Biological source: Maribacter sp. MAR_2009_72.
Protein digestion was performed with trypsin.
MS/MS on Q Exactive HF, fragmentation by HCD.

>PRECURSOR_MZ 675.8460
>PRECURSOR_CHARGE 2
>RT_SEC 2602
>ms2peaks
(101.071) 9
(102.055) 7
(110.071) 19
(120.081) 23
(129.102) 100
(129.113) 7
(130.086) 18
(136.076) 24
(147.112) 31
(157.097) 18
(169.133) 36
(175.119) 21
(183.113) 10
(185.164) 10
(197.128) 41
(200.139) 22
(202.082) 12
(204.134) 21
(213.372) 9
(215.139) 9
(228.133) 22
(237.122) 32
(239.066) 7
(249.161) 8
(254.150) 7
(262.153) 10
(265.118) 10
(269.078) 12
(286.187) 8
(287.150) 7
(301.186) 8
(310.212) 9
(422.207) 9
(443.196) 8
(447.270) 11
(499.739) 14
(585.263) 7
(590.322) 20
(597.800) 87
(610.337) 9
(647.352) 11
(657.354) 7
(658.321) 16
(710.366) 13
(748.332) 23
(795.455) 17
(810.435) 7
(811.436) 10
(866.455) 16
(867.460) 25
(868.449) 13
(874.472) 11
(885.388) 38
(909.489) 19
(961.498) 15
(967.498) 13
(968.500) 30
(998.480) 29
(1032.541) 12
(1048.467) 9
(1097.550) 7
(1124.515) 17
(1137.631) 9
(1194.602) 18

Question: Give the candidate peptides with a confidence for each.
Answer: GVPVLHYYSMGK
Posterior probability: 99%

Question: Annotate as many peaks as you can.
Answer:
- 147.112: y1
- 204.134: y2
- 422.207: y4
- 585.263: y5
- 748.332: y6
- 885.388: y7
- 443.196: y7++
- 998.480: y8
- 499.739: y8++
- 1097.550: y9
- 1194.602: y10
- 597.800: y10++
- 157.097: b2
- 254.150: b3
- 130.086: y1-NH3
- 129.102: a2
- 169.133: VP-CO internal
- 197.128: VP internal
- 310.212: PVL internal
- 447.270: PVLH internal
- 610.337: PVLHY internal
- 110.071: H immonium
- 136.076: Y immonium

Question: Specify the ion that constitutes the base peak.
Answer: The signal at m/z 129.102 corresponds to a2, namely the first 2 residues (GV), charge 1+, minus CO.

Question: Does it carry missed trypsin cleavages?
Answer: Zero.

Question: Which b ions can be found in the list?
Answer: b2 and b3.